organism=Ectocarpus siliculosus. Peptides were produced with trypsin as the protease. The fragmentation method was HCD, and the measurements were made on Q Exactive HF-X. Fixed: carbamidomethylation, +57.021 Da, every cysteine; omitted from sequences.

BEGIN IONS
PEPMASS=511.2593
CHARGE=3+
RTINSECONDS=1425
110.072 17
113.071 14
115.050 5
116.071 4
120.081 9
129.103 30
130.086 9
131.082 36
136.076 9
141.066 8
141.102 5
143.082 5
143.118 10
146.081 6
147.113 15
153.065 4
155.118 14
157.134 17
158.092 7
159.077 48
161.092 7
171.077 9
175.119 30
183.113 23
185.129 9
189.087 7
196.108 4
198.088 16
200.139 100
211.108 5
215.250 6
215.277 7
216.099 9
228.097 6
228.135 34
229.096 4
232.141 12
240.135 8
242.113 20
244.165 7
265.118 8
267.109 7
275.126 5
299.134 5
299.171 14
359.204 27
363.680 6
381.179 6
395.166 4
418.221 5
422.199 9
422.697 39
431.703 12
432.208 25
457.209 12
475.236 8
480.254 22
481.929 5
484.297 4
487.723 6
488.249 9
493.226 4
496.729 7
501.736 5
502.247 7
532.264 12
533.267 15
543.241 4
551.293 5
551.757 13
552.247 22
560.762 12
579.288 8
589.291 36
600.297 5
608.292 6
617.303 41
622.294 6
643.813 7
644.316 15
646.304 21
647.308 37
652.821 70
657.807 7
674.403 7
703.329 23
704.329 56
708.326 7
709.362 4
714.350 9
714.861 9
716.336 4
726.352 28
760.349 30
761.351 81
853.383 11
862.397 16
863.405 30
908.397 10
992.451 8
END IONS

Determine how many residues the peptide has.
Its length is 13 residues.

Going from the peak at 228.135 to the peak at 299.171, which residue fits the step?
The two peaks differ by 71.036; this matches alanine (A), residue mass 71.037.

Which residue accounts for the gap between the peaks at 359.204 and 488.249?
The two peaks differ by 129.045; this matches glutamate (E), residue mass 129.043.

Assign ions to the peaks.
a2+ (200.14) | y11++ (652.82) | y10++ (617.30) | y5+ (589.29) | b2+ (228.14) | y7+ (863.41) | y1+ (175.12) | y6+ (726.35) | y3+ (359.20) | y7++ (432.21) | y9-NH3++ (552.25) | immonium H (110.07) | y11-NH3++ (644.32) | b3+ (299.17) | y9-H2O++ (551.76) | y9++ (560.76) | y4+ (488.25) | y8+ (992.45) | y11-H2O++ (643.81) | y1-NH3+ (158.09) | y8++ (496.73) | y10-H2O++ (608.29) | y6++ (363.68) | y8-H2O++ (487.72) | b2-NH3+ (211.11) | y12++ (709.36) | int. QEH (395.17)

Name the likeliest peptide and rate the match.
NLALQEHHTEPSR 0.99
Likely interfering peptide: ASTGGGGGGWGR/2 at m/z 510.24, with b2+ (159.08) | y2+ (232.14) | y3+ (418.22) | y5+ (532.26) | y7+ (646.30) | y8+ (703.33) | y9+ (760.35)